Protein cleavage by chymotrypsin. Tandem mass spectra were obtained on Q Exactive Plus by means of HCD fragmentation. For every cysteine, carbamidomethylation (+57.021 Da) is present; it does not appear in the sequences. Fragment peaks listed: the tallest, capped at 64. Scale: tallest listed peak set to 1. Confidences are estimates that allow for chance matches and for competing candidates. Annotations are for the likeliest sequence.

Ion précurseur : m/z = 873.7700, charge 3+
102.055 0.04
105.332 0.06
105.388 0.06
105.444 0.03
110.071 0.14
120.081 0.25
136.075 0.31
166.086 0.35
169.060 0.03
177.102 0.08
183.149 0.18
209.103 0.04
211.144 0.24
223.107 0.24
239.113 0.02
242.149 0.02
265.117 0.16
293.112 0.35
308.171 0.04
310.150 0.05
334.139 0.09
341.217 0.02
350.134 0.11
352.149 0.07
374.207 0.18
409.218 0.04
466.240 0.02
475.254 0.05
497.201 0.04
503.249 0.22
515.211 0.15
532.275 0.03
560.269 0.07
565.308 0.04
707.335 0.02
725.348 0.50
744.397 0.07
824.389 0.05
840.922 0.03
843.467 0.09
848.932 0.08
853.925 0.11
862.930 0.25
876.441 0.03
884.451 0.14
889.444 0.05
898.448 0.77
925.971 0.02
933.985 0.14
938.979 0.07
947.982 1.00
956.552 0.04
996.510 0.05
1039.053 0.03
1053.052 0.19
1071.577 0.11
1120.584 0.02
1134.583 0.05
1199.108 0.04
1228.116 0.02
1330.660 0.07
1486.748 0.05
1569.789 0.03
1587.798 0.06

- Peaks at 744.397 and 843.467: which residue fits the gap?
  The residue matching the gap of 99.070 is valine (V), residue mass 99.068.

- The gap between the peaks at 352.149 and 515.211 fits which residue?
  The two peaks differ by 163.062; this matches tyrosine (Y), residue mass 163.063.

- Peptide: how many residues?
  The peptide is 26 residues long.

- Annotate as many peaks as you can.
  - b20^2, 947.982
- b19^2, 898.448
- y6, 725.348
- y1, 166.086
- int YE, 293.112
- imm. Y, 136.075
- b18^2, 862.930
- imm. F, 120.081
- int PI, 211.144
- y2, 223.107
- int PIYE, 503.249
- b22^2, 1053.052
- int PI-CO, 183.149
- int PIY, 374.207
- int YE-CO, 265.117
- y4, 515.211
- imm. H, 110.071
- int YEG, 350.134
- b11, 1071.577
- b18-H2O^2, 853.925
- y3-H2O, 334.139
- b9, 843.467
- b8, 744.397
- b14, 1330.660
- b20-H2O^2, 938.979
- y3, 352.149
- int PIYEG, 560.269
- b17, 1587.798
- int THA, 310.150
- b19-H2O^2, 889.444
- b23^2, 1134.583
- b16, 1486.748
- b21^2, 996.510
- int HAV, 308.171
- y4-H2O, 497.201
- b24^2, 1199.108
- b10, 956.552
- int HA, 209.103
- int VTHA, 409.218
- imm. E, 102.055
- b17-H2O, 1569.789
- y6-H2O, 707.335
- int TH, 239.113

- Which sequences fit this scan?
  ATGRTTGVVLDSGDGVTHAVPIYEGF
Posterior probability: 0.99

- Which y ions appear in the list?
  y1, y2, y3, y4 and y6.

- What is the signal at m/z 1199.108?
  m/z 1199.108: b24^2, the first 24 residues (ATGRTTGVVLDSGDGVTHAVPIYE), charge 2+.

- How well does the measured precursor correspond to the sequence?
  The calculated m/z equals 873.7732; accordingly, the error equals -3.6 ppm.

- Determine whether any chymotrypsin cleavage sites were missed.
  Number missed: 2, directly after L10 and Y23.